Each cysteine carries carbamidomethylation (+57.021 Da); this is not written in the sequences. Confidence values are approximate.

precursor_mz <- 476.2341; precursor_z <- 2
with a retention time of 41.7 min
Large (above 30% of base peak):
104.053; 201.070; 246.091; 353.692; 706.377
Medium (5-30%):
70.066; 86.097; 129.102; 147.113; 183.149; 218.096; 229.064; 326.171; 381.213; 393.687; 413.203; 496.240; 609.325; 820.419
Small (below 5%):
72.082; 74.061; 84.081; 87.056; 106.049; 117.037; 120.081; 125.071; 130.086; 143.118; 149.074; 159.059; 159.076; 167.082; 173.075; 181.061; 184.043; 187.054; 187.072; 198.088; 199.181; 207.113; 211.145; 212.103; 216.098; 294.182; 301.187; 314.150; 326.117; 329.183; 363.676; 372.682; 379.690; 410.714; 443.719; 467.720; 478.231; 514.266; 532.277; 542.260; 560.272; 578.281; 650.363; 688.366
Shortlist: {"MNPLDSFK": "very strong"}
Molecular formula: C42H66N10O13S; Calculated monoisotopic mass: 950.4532 Da; Bonds covered: 7 of 7
Annotated peaks: {"70.07": "imm(P)", "84.08": "imm(K-NH3)", "86.10": "imm(L/I)", "87.06": "imm(N)", "104.05": "imm(M)", "120.08": "imm(F)", "129.10": "y(1)-H2O", "130.09": "y(1)-NH3", "147.11": "y(1)", "183.15": "int(PL-CO)", "211.15": "int(PL)", "212.10": "int(NP)", "218.10": "a(2)", "229.06": "b(2)-NH3", "246.09": "b(2)", "294.18": "y(2)", "326.12": "b(3)-NH3", "326.17": "int(PLD)", "353.69": "y(6)++", "381.21": "y(3)", "410.71": "y(7)++", "413.20": "int(PLDS)", "467.72": "p-NH3++", "478.23": "y(4)-H2O", "496.24": "y(4)", "560.27": "int(PLDSF)", "609.33": "y(5)", "688.37": "y(6)-H2O", "706.38": "y(6)", "820.42": "y(7)"}

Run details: Organism: Synechocystis sp. PCC 6803 substr. GT-I. Sample details: strain: PCC 6803 substrain GT-I; material: cells; medium: BG-11; setting: turbidostat photobioreactor, artificial day-night light regime, 7% CO2. Digested with trypsin. MS2 spectra: HCD, acquired on Q Exactive HF.